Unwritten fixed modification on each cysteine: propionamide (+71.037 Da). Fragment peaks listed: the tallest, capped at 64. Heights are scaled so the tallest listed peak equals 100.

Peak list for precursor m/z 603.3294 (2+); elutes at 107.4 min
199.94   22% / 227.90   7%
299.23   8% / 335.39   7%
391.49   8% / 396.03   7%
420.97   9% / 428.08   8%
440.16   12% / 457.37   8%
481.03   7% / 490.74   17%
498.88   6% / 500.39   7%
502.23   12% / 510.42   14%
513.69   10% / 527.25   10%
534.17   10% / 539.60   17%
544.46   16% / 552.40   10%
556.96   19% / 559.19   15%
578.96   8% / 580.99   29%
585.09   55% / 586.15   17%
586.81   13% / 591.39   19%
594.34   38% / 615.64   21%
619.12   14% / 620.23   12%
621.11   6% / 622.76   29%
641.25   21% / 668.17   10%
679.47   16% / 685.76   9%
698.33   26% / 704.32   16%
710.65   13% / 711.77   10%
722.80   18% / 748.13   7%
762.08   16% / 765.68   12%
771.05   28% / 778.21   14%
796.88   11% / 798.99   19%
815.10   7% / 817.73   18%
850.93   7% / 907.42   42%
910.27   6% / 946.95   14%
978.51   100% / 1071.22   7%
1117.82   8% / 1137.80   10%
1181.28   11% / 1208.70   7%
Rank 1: NIAEYLNQLK, confident
PTMs: none | Molecular formula: C54H88N14O17 | Theoretical neutral mass: 1204.6452 Da | Explained intensity: 27% | Bonds covered: 5 of 9 | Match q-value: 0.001 | Source protein: Cytochrome c domain-containing protein (Defa_08780, A0ABQ0E710) | Location: 94-103 | Residues whose order the peaks leave open: N1-I2, N7-K10
Ion assignments: y4 502.23, y5 615.64, y7 907.42, y8 978.51, b3 299.23, b4 428.08, b5 591.39, b6 704.32, y8-H2O++ 481.03, p-H2O++ 594.34

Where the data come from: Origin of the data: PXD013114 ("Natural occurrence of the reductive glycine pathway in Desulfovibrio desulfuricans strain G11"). The sample is from Desulfovibrio falkowii. Cell pellets sonicated; 10 µg protein on C18 Empore stage-tip, DTT reduction, alkylation, on-tip trypsin digestion; nanoLC (Magic C18AQ) with LTQ-Orbitrap XL, label-free. Conditions of this sample: strain: G11 (DSM 7057); material: cells; medium: heterotrophic (acetate/H2/CO2/sulphate); time: late exponential phase. Peptides were generated by digestion with trypsin. Precursor fragmentation: CID. Fragment tolerance: 0.5 m/z.